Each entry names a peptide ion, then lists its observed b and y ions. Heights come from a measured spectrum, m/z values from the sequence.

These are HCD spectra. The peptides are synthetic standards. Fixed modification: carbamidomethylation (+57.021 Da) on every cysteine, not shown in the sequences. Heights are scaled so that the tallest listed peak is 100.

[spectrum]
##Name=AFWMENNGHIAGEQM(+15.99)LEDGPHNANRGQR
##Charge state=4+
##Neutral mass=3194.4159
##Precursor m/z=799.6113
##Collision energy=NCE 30
m/e|rel_int (%)|Annotation
175.119|10|y1
219.113|28|b2
369.524|4|y10^3
405.192|29|b3
553.782|100|y10^2
611.295|14|y11^2
675.817|17|y12^2
732.359|19|y13^2
768.361|11|y21^3
805.876|11|y14^2
806.376|14|y22^3
844.390|19|y23^3
887.404|41|y24^3
931.084|51|y25^3
934.427|7|y16^2
962.938|16|y17^2
993.111|40|y26^3
998.456|25|y18^2
1054.998|16|y19^2

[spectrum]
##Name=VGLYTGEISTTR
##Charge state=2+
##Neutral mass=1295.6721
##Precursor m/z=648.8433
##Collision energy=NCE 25
m/e|rel_int (%)|Annotation
157.097|9|b2
175.119|11|y1
270.181|60|b3
276.167|5|y2
377.214|7|y3
382.201|3|y7^2
433.245|22|b4
464.246|30|y4
514.256|21|y9^2
534.292|15|b5
570.798|12|y10^2
577.330|20|y5
599.309|11|y11^2
706.373|14|y6
720.356|5|b7
763.394|83|y7
833.440|6|b8
864.442|100|y8
1027.505|46|y9
1197.611|9|y11

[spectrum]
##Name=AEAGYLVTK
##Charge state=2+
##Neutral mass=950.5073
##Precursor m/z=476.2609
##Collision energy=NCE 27
m/e|rel_int (%)|Annotation
147.113|6|y1
201.087|76|b2
248.160|10|y2
272.124|9|b3
329.146|1|b4
340.703|1|y6^2
347.229|7|y3
376.221|4|y7^2
440.742|2|y8^2
460.313|10|y4
623.376|5|y5
680.398|31|y6
751.435|100|y7
880.477|4|y8

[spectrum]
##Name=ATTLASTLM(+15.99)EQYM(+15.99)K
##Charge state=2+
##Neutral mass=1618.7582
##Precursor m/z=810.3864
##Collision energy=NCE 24
m/e|rel_int (%)|Annotation
147.113|9|y1
173.092|4|b2
274.140|16|b3
294.148|14|y2
387.224|26|b4
457.212|26|y3
458.261|27|b5
545.293|6|b6
581.760|4|y9^2
585.270|13|y4
617.278|6|y10^2
646.341|4|b7
673.820|12|y11^2
714.313|18|y5
724.344|13|y12^2
759.425|3|b8
774.868|2|y13^2
861.348|37|y6
906.460|4|b9
974.432|34|y7
1035.503|3|b10
1075.480|32|y8
1162.512|100|y9
1233.549|70|y10
1326.625|3|b12
1346.633|10|y11
1447.681|4|y12
1473.660|3|b13

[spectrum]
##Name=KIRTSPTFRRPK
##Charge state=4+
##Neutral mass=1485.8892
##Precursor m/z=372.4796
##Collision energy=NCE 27
m/e|rel_int (%)|Annotation
147.113|1|y1
242.186|1|b2
244.166|1|y2
301.184|1|y7^3
352.222|1|y5^2
400.267|1|y3
402.746|2|y6^2
415.911|8|y10^3
447.602|4|b11^3
451.272|11|y7^2
453.605|100|y11^3
494.788|2|y8^2
545.312|5|y9^2

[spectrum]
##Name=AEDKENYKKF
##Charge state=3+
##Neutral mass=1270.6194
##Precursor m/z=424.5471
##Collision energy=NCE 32
m/e|rel_int (%)|Annotation
166.086|100|y1
201.087|42|b2
293.173|12|y4^2
294.181|78|y2
422.276|20|y3
478.764|45|y7^2
536.277|79|y8^2
585.340|19|y4
600.798|29|y9^2
699.382|23|y5
828.425|25|y6

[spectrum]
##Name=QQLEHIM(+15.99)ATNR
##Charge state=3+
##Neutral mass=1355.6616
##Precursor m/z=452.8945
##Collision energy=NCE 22
m/e|rel_int (%)|Annotation
175.119|1|y1
195.608|1|y3^2
231.127|1|y4^2
257.124|4|b2
289.162|1|y2
304.645|3|y5^2
318.659|1|b5^2
361.187|11|y6^2
375.201|1|b6^2
390.210|5|y3
429.716|34|y7^2
448.718|1|b7^2
461.247|14|y4
494.237|67|y8^2
550.779|100|y9^2
608.282|12|y5
614.809|5|y10^2
636.310|2|b5
721.366|4|y6

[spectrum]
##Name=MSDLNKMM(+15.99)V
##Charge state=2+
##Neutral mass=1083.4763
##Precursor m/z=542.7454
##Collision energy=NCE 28
m/e|rel_int (%)|Annotation
118.086|16|y1
219.080|42|b2
265.122|20|y2
334.107|50|b3
396.162|12|y3
524.257|23|y4
638.300|59|y5
689.329|13|b6
751.384|34|y6
820.369|20|b7
866.411|63|y7
953.443|100|y8
967.405|8|b8

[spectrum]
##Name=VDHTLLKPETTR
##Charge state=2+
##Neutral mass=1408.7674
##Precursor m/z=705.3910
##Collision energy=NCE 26
m/e|rel_int (%)|Annotation
175.119|5|y1
215.103|1|b2
352.162|18|b3
377.214|5|y3
453.209|19|b4
506.257|1|y4
529.814|9|y9^2
566.293|21|b5
598.343|100|y10^2
603.310|53|y5
655.857|16|y11^2
679.377|28|b6
731.405|37|y6
807.472|9|b7
844.489|36|y7
957.573|26|y8
1033.568|2|b9
1058.620|21|y9

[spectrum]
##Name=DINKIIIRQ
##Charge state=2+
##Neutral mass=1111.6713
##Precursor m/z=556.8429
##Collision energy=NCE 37
m/e|rel_int (%)|Annotation
147.076|4|y1
229.118|19|b2
303.178|11|y2
343.161|7|b3
385.766|6|y6^2
416.262|19|y3
442.787|7|y7^2
471.256|3|b4
483.808|2|b8^2
499.329|2|y8^2
529.346|85|y4
584.340|10|b5
642.430|100|y5
697.424|2|b6
770.525|32|y6
810.508|1|b7
884.568|39|y7
966.609|1|b8

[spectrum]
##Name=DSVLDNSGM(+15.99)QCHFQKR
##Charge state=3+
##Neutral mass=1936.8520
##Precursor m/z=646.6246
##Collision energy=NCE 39
m/e|rel_int (%)|Annotation
175.119|100|y1
203.066|68|b2
302.135|27|b3
303.214|46|y2
358.204|7|y5^2
431.272|59|y3
438.219|9|y6^2
502.248|9|y7^2
575.766|10|y8^2
578.341|80|y4
604.277|17|y9^2
644.289|3|b6
647.793|20|y10^2
704.814|18|y11^2
715.400|88|y5
731.321|3|b7
762.328|20|y12^2
818.870|15|y13^2
875.430|72|y6
1003.489|42|y7
1207.546|6|y9
1294.578|3|y10

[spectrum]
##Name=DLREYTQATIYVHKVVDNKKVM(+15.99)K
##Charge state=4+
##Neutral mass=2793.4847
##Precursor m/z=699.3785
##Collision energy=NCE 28
m/e|rel_int (%)|Annotation
147.113|10|y1
294.148|4|y2
382.228|30|y6^2
389.690|13|b6^2
393.217|8|y3
439.742|3|y7^2
447.927|6|y11^3
453.719|18|b7^2
489.238|18|b8^2
514.262|6|b4
521.312|10|y4
535.304|17|y13^3
538.810|4|y9^2
539.762|15|b9^2
572.999|16|y14^3
602.858|6|y10^2
606.682|11|y15^3
630.361|11|y16^3
671.387|37|y11^2
677.325|23|b5
720.921|35|y12^2
763.449|10|y6
778.373|27|b6
802.453|100|y13^2
858.995|48|y14^2
878.476|10|y7
883.467|8|b22^3
906.432|29|b7
909.519|49|y15^2
945.037|41|y16^2
977.469|21|b8
1009.067|5|y17^2
1016.529|13|b17^2
1076.613|6|y9
1078.516|15|b9
1191.600|7|b10